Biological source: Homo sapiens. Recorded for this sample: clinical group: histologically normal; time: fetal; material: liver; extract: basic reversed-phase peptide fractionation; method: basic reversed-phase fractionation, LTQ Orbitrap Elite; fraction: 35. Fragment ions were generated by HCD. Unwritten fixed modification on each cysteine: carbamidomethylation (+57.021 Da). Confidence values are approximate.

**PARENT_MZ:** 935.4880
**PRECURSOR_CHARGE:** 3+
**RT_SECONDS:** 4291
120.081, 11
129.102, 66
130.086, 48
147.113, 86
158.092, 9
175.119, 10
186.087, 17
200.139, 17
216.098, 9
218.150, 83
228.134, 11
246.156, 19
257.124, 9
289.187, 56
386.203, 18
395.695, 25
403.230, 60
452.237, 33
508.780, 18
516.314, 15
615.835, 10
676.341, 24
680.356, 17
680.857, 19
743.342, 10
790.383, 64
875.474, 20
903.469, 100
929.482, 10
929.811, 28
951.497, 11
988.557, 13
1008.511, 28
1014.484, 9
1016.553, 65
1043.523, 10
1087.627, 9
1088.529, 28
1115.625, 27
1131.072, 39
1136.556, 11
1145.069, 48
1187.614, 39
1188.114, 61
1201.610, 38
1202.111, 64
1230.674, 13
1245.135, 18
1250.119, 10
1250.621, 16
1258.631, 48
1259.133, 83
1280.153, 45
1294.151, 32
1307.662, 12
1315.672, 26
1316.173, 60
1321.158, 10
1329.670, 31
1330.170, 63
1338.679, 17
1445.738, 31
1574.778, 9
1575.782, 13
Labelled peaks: 147.113 y1; 218.150 y2; 289.187 y3; 403.230 y4; 516.314 y5; 615.835 y11²⁺; 680.356 y12²⁺; 1575.782 y14; 951.497 y17²⁺; 676.341 b5; 790.383 b6; 395.695 b6²⁺; 903.469 b7; 452.237 b7²⁺; 1016.553 b8; 508.780 b8²⁺; 1115.625 b9; 1445.738 b12; 1574.778 b13; 1008.511 b17²⁺; 1088.529 b18²⁺; 1145.069 b19²⁺; 1201.610 b20²⁺; 1258.631 b21²⁺; 1294.151 b22²⁺; 1329.670 b23²⁺; 129.102 y1-H2O; 130.086 y1-NH3; 200.139 y2-H2O; 386.203 y4-NH3; 1043.523 y9-NH3; 1315.672 y23-H2O²⁺; 1136.556 b19-NH3²⁺; 1250.119 b21-NH3²⁺; 1321.158 b23-NH3²⁺; 875.474 a7; 988.557 a8; 1087.627 a9; 929.482 prec-H2O³⁺; 929.811 prec-NH3³⁺; 158.092 int. NA-CO; 186.087 int. NA; 216.098 int. NT; 228.134 int. IN; 257.124 int. NAA; 680.857 y12²⁺ M+1; 1202.111 b20²⁺ M+1; 1250.621 b21-NH3²⁺ M+1; 1259.133 b21²⁺ M+1; 1316.173 y23-H2O²⁺ M+1; 1330.170 b23²⁺ M+1
Ranking:
1. RYINENLIVNTDELGRDCLINAAK [secure]
Mods: only the fixed ones | Molecular formula: C119H198N36O40S | Backbone bonds with an ion: 15 of 23 | Protein match: T-complex protein 1 subunit alpha (TCP1, P17987) | Location: 130-153 | Species: Homo sapiens | Measured neutral mass: 2803.442 Da | Residues the ladder does not order: R1-E5, T11-D12, L14-D17